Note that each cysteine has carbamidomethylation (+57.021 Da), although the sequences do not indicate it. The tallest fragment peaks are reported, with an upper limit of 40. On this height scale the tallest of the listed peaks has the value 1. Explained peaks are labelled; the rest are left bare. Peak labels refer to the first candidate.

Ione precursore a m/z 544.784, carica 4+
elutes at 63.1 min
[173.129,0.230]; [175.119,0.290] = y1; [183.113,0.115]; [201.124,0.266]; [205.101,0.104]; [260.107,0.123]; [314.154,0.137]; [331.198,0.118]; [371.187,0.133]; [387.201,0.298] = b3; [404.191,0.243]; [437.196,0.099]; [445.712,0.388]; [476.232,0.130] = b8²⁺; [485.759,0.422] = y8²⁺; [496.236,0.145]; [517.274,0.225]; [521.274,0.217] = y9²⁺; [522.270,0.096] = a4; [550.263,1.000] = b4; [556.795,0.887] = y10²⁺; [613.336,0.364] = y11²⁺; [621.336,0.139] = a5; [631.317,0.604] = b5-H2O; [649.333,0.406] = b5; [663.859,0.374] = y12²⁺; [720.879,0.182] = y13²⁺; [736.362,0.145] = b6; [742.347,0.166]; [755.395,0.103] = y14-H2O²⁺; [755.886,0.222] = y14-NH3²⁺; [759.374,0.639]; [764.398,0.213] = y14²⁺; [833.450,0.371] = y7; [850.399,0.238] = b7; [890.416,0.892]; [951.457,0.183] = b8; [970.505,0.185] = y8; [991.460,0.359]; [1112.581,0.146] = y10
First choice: RTEYVSNTIAAHDNTSLKR (0.99)
Modifications: none | Formula: C91H150N30O32 | Calculated mass: 2175.1032 Da | Share of listed intensity explained: 62% | Bond coverage: 11 of 18 | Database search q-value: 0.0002 | Measured neutral mass: 2175.107 Da | Stretches of unproven order: R1-E3, D13-K18
Probable second peptide in the scan: VTMQNLNDR, charge 2, m/z 545.77; its peaks: b2 201.124, y3 404.191, y4 517.274, y6 759.374, y7 890.416, y8 991.460

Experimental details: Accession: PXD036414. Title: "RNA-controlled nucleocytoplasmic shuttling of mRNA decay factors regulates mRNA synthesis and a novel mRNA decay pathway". The specimen is from Saccharomyces cerevisiae. Peptides were produced with trypsin as the protease. The instrument was Q Exactive, and the fragmentation method was HCD.